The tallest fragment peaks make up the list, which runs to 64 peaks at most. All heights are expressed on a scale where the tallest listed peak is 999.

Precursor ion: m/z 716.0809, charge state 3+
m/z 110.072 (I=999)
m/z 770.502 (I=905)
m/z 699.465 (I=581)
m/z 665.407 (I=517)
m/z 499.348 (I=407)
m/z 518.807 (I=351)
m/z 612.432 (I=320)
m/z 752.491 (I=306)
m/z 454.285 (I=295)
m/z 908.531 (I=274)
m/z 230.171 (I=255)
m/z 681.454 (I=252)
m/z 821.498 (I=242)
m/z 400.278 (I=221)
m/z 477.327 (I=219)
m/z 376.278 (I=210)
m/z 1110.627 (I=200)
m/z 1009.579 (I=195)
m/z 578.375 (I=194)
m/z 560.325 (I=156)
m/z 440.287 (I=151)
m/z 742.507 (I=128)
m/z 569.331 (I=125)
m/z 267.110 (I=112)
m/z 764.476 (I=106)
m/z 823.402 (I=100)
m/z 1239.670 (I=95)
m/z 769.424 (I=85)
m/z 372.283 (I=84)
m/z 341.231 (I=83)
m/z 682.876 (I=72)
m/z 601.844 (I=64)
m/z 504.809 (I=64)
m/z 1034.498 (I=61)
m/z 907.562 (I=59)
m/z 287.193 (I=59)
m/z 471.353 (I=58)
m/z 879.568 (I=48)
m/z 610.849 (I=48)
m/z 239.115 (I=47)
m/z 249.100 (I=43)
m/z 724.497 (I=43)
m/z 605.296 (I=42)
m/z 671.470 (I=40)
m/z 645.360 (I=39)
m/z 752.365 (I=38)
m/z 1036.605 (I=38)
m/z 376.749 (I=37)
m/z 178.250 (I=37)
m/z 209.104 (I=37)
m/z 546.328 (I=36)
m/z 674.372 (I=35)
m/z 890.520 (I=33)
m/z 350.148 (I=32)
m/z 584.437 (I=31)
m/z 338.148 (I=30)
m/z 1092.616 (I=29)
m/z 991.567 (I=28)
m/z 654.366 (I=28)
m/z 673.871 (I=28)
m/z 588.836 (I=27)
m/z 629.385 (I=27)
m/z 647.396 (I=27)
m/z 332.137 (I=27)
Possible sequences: {"(+229.16)-GIVISAHETTSGVSTTK(+229.16)": 0.99}
Molecular formula: C87[13C]8H162N22[15N]2O31 | Error: +7.5 ppm | Explained intensity: 89% | Bond coverage: 16 of 16 | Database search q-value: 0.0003 | Protein: Putative cell wall binding repeat 2-containing protein (Dhaf_4483, B8FWI6) | Position in protein: 477-493 | Protein's organism: Desulfitobacterium hafniense | Observed mass: 2145.221 Da | Specificity: one end was not made by the enzyme
What each peak is:
376.278 y1
477.327 y2
578.375 y3
665.407 y4
764.476 y5
821.498 y6
908.531 y7
1009.579 y8
1110.627 y9
1239.670 y10
287.193 b1
400.278 b2
499.348 b3
612.432 b4
699.465 b5
770.502 b6
907.562 b7
454.285 b7^2+
1036.605 b8
518.807 b8^2+
569.331 b9^2+
647.396 y4-H2O
890.520 y7-H2O
991.567 y8-H2O
1092.616 y9-H2O
681.454 b5-H2O
752.491 b6-H2O
560.325 b9-H2O^2+
610.849 b10-H2O^2+
654.366 b11-H2O^2+
682.876 b12-H2O^2+
372.283 a2
471.353 a3
584.437 a4
671.470 a5
742.507 a6
879.568 a7
209.104 internal AH
239.115 internal HE-CO
249.100 internal HE-H2O
267.110 internal HE
338.148 internal AHE
110.072 imm. H
230.171 whole tag

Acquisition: Species: Desulfitobacterium hafniense DCB-2. Proteins were subjected to digestion with trypsin. Fragment spectra were generated by HCD and measured on Orbitrap Fusion Lumos.